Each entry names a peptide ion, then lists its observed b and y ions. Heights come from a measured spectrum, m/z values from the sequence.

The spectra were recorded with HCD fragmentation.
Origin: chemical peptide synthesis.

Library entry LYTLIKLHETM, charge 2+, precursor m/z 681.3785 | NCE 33
150.058 270 y1
251.106 400 y2
277.155 999 b2
378.202 729 b3
380.149 30 y3
436.239 60 y7 2+
491.286 180 b4
491.808 110 b8 2+
492.781 100 y8 2+
517.208 509 y4
543.305 370 y9 2+
556.329 160 b9 2+
604.370 70 b5
606.853 110 b10 2+
624.836 210 y10 2+
630.292 260 y5
732.465 50 b6
758.387 559 y6
845.549 90 b7
871.471 559 y7
982.608 70 b8
984.555 290 y8
1085.602 639 y9
1111.651 60 b9
1248.666 70 y10

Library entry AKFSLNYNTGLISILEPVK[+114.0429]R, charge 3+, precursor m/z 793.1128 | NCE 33
175.119 100 y1
200.139 60 b2
307.193 120 y4 2+
347.208 20 b3
417.257 40 y2
428.256 10 y6 2+
434.240 10 b4
516.325 30 y3
547.324 30 b5
548.775 20 b10 2+
605.317 30 b11 2+
613.378 999 y4
661.367 30 b6
705.375 30 b13 2+
742.421 529 y5
824.430 30 b7
855.505 649 y6
938.473 30 b8
968.589 140 y7
1039.521 20 b9
1055.621 390 y8
1096.542 110 b10
1168.705 70 y9
1209.626 150 b11
1322.710 20 b12
1409.742 30 b13

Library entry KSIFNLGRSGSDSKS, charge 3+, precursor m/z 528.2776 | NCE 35
106.050 437 y1
216.134 999 b2
234.145 437 y2
262.122 312 y5 2+
321.177 562 y3
329.218 125 b3
476.287 125 b4
497.252 62 y10 2+
554.273 125 y11 2+
574.315 125 b11 2+
627.807 375 y12 2+
631.828 999 b12 2+
675.344 437 b13 2+
684.349 312 y13 2+
727.865 437 y14 2+
880.412 125 y9
993.496 62 y10
1107.539 125 y11

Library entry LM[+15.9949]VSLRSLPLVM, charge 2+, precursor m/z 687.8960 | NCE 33
150.058 410 y1
249.127 579 y2
261.127 390 b2
360.195 90 b3
402.226 100 b7 2+
458.768 410 b8 2+
459.264 450 y4
507.294 599 b9 2+
563.836 150 b10 2+
803.444 160 b7
815.481 60 y7
916.528 969 b8
1013.581 70 b9
1015.597 280 y9
1114.665 569 y10
1126.665 999 b10
1225.734 90 b11

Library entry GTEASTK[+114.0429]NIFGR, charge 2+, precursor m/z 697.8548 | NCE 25
159.076 140 b2
175.119 120 y1
232.140 450 y2
288.119 270 b3
359.156 200 b4
379.209 519 y3
424.741 20 y6 2+
446.188 70 b5
475.264 80 y7 2+
492.293 160 y4
518.780 210 y8 2+
547.236 40 b6
554.299 370 y9 2+
606.336 480 y5
618.820 320 y10 2+
669.344 270 y11 2+
789.374 130 b7
848.474 410 y6
903.417 50 b8
949.521 509 y7
1016.501 200 b9
1036.553 999 y8
1107.591 420 y9
1163.569 170 b10
1220.591 40 b11
1236.633 100 y10

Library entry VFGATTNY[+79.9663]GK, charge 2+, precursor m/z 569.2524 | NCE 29
204.134 10 y2
247.144 210 b2
304.166 150 b3
375.203 30 b4
382.155 10 y6 2+
417.673 10 y7 2+
447.164 50 y3
519.718 170 y9 2+
561.207 80 y4
662.255 160 y5
763.302 280 y6
834.339 110 y7
891.361 999 y8
1038.429 150 y9

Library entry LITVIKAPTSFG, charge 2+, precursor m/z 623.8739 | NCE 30
223.108 380 y2
227.175 929 b2
310.140 70 y3
328.223 370 b3
427.292 160 b4
508.240 440 y5
540.376 50 b5
579.277 290 y6
707.372 450 y7
739.508 100 b7
820.456 749 y8
919.525 270 y9
937.608 30 b9
1020.572 999 y10
1024.640 120 b10

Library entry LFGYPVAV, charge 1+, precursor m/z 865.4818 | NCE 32
189.123 100 y2
261.160 270 b2
288.192 50 y3
318.181 490 b3
385.245 999 y4
481.245 40 b4
548.308 50 y5
578.297 30 b5
677.366 40 b6
748.403 30 b7

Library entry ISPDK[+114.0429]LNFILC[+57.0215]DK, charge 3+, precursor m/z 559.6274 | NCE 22
147.113 20 y1
201.123 370 b2
268.131 20 y4 2+
384.716 20 b6 2+
398.207 30 y6 2+
422.170 50 y3
441.738 40 b7 2+
455.229 30 y7 2+
515.272 70 b8 2+
535.254 280 y4
571.814 20 b9 2+
648.339 210 y5
655.341 20 b5
690.353 30 y10 2+
738.879 999 y11 2+
768.425 50 b6
782.395 200 y12 2+
795.407 150 y6
882.468 40 b7
909.450 50 y7
1029.536 50 b8

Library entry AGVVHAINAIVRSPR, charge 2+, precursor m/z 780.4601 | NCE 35
129.066 20 b2
175.119 380 y1
228.134 889 b3
272.172 300 y2
327.203 110 b4
359.204 320 y3
464.262 749 b5
515.305 60 y4
535.299 789 b6
548.833 130 y10 2+
601.362 50 b12 2+
614.373 80 y5
617.362 999 y11 2+
644.878 50 b13 2+
648.383 240 b7
666.897 400 y12 2+
693.404 20 b14 2+
716.431 110 y13 2+
727.457 80 y6
744.942 100 y14 2+
762.426 130 b8
798.494 160 y7
833.463 180 b9
912.537 280 y8
946.547 110 b10
1025.621 270 y9
1045.615 50 b11
1096.659 480 y10
1201.716 90 b12
1233.717 240 y11
1288.748 60 b13
1385.801 40 b14

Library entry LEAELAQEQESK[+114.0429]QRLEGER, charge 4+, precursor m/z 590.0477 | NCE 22
175.119 20 y1
243.134 330 b2
314.171 100 b3
443.214 60 b4
534.933 20 y12 3+
556.298 40 b5
577.619 60 y13 3+
601.298 170 y14 3+
608.823 90 y9 2+
627.335 40 b6
638.992 200 y15 3+
673.345 150 y10 2+
682.007 120 y16 3+
705.686 999 y17 3+
728.357 20 b18 3+
737.374 160 y11 2+
748.700 190 y18 3+
755.393 30 b7
801.895 170 y12 2+
865.924 110 y13 2+
884.436 30 b8
901.443 120 y14 2+
957.985 50 y15 2+

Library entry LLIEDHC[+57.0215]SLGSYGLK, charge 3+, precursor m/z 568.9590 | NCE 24
147.113 10 y1
227.175 200 b2
561.274 50 y10 2+
618.788 60 y11 2+
624.335 50 y6
683.309 140 y12 2+
739.851 999 y13 2+
796.393 200 y14 2+
824.451 20 y8
984.482 10 y9